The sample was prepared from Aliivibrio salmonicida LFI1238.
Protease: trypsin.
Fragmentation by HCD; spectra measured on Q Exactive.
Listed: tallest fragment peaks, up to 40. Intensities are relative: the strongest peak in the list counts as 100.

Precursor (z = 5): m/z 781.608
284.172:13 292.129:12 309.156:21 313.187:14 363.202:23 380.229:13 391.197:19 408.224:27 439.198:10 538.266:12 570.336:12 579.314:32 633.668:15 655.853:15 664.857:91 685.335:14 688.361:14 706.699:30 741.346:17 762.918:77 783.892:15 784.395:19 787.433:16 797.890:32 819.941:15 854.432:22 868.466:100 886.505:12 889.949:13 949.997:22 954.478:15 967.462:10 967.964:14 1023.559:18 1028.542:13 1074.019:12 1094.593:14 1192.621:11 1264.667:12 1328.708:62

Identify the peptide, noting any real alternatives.
VGAYFFVDM[+15.9949]AHVAGLIAAGVYPNPVPHAHVVTTTTHK
Certainty: confident, 99%

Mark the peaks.
m/z 284.172: y2
m/z 688.361: y6
m/z 787.433: y7
m/z 886.505: y8
m/z 1023.559: y9
m/z 1094.593: y10
m/z 1328.708: y12
m/z 664.857: y12^2
m/z 762.918: y14^2
m/z 819.941: y15^2
m/z 868.466: y16^2
m/z 579.314: y16^3
m/z 949.997: y17^2
m/z 633.668: y17^3
m/z 391.197: b4
m/z 538.266: b5
m/z 685.335: b6
m/z 741.346: b14^2
m/z 797.890: b15^2
m/z 854.432: b16^2
m/z 889.949: b17^2
m/z 655.853: y12-H2O^2
m/z 363.202: a4
m/z 292.129: int(GAY)
m/z 309.156: int(PNP)
m/z 313.187: int(IAAG)
m/z 408.224: int(PNPV)
m/z 439.198: int(GAYF)

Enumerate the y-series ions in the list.
y2, y6, y7, y8, y9, y10, y12, y14, y15, y16 and y17.

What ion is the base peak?
At m/z 868.466 the ion is y16^2, which denotes the last 16 residues (PNPVPHAHVVTTTTHK), charge 2+.

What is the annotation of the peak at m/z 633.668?
That's y17^3 at m/z 633.668, in other words the last 17 residues (YPNPVPHAHVVTTTTHK), charge 3+.

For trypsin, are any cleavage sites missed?
None present.